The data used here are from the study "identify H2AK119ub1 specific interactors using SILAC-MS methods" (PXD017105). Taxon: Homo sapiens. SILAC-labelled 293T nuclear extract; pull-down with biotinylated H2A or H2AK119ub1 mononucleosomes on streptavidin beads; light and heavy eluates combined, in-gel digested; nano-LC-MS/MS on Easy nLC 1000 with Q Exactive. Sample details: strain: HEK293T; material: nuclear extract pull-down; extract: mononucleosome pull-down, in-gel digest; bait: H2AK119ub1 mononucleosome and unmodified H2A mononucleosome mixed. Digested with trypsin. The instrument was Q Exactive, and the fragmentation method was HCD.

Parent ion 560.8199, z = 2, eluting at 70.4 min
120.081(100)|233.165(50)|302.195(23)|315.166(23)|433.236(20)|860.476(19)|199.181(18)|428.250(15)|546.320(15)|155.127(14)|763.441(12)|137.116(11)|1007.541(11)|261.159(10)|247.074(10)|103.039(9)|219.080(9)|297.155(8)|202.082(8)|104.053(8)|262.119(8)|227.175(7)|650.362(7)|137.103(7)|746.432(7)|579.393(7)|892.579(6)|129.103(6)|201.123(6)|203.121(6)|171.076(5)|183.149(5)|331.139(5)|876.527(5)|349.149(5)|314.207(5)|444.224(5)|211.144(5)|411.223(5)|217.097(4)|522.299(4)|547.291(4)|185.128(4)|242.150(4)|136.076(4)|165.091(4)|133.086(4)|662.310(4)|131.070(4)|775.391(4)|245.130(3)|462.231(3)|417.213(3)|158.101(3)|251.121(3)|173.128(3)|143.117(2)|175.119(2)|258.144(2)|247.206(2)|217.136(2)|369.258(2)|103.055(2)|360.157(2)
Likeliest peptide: IFNSILMFK(+8) - confident, 99%
Modified residues: a heavy SILAC label on K9
Error: +0.9 ppm
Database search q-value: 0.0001
Organism: Homo sapiens
Measured neutral mass: 1119.625 Da
Residues whose order the peaks leave open: none
Peak labels:
120.081(100) F immonium|233.165(50) a2|302.195(23) y2|315.166(23) internal NSI|433.236(20) y3|860.476(19) y7|199.181(18) internal IL-CO|428.250(15) internal NSIL|546.320(15) y4|155.127(14) y1|763.441(12) unassigned|137.116(11) y1-H2O|1007.541(11) y8|261.159(10) b2|247.074(10) unassigned|103.039(9) unassigned|219.080(9) unassigned|297.155(8) internal NSI-H2O|202.082(8) internal NS|104.053(8) M immonium|262.119(8) internal FN|227.175(7) internal IL|650.362(7) unassigned|137.103(7) unassigned|746.432(7) y6|579.393(7) unassigned|892.579(6) unassigned|129.103(6) unassigned|201.123(6) internal SI|203.121(6) unassigned|171.076(5) unassigned|183.149(5) unassigned|331.139(5) internal FNS-H2O|876.527(5) unassigned|349.149(5) internal FNS|314.207(5) internal SIL|444.224(5) b4-H2O|211.144(5) unassigned|411.223(5) unassigned|217.097(4) unassigned|522.299(4) unassigned|547.291(4) unassigned|185.128(4) unassigned|242.150(4) unassigned|136.076(4) unassigned|165.091(4) unassigned|133.086(4) unassigned|662.310(4) unassigned|131.070(4) unassigned|775.391(4) unassigned|245.130(3) internal LM|462.231(3) b4|417.213(3) unassigned|158.101(3) unassigned|251.121(3) unassigned|173.128(3) internal SI-CO|143.117(2) unassigned|175.119(2) unassigned|258.144(2) unassigned|247.206(2) unassigned|217.136(2) internal LM-CO|369.258(2) unassigned|103.055(2) unassigned|360.157(2) unassigned